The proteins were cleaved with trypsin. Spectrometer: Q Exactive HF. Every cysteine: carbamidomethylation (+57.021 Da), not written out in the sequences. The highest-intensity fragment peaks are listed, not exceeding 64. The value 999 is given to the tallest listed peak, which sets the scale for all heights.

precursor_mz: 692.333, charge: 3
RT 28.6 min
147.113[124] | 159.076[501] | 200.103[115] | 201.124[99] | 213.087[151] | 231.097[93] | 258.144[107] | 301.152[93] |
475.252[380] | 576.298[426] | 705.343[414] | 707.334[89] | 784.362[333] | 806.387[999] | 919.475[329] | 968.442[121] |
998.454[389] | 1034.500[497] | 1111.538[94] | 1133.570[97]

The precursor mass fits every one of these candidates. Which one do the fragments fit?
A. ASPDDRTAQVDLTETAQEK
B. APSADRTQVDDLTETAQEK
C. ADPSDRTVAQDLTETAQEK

(A)

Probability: 99%
Peak identities: 147.113 [y1]; 159.076 [b2]; 200.103 [internal AQ]; 213.087 [internal PD]; 231.097 [internal TE]; 258.144 [y2-H2O]; 301.152 [internal TAQ]; 475.252 [y4]; 576.298 [y5]; 705.343 [y6]; 806.387 [y7]; 919.475 [y8]; 1034.500 [y9]; 1133.570 [y10]